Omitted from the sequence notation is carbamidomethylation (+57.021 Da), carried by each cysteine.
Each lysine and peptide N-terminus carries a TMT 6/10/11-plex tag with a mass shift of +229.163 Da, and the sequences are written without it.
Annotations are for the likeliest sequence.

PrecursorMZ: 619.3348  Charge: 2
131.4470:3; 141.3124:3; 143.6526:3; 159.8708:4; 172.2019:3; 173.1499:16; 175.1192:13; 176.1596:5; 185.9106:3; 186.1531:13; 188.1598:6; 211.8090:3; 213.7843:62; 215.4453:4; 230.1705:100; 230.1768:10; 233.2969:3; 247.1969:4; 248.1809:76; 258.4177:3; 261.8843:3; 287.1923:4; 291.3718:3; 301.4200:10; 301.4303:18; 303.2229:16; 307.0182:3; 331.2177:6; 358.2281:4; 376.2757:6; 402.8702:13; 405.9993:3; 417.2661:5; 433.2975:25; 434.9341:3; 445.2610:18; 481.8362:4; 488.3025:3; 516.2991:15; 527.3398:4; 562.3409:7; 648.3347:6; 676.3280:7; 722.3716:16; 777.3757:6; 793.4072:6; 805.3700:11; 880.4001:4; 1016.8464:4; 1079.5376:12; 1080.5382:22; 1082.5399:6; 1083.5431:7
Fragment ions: y1 (376.2757), y2 (433.2975), y3 (562.3409), y4 (722.3716), y5 (793.4072), b1 (331.2177), b2 (445.2610), b3 (516.2991), b4 (676.3280), b5 (805.3700), a1 (303.2229), a2 (417.2661), a3 (488.3025), a4 (648.3347), a5 (777.3757), tag ion (230.1705)
Peptide matches:
#1 TNACEGK [near certain, 99%]
Monoisotopic mass: 1236.6538 Da | Mass error: +1.0 ppm | Share of listed intensity explained: 41% | Bonds covered: 6 of 6 | Protein: Neuroendocrine convertase 2 (Pcsk2, P21661) | Species: Mus musculus | Precursor neutral mass: 1236.655 Da | Stretches of unproven order: none

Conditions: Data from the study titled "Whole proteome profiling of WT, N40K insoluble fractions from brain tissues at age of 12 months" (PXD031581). The sample comes from Mus musculus. Recorded for this sample: run type: fraction series; material: hippocampus; time: 12 months of age; extract: RIPA-insoluble fraction (8 M urea, 2% SDS); tmt mix: wild type and N40K transgenic; fraction: 34. Proteins were proteolysed with trypsin. Mass spectrometer Q Exactive HF, fragmentation HCD.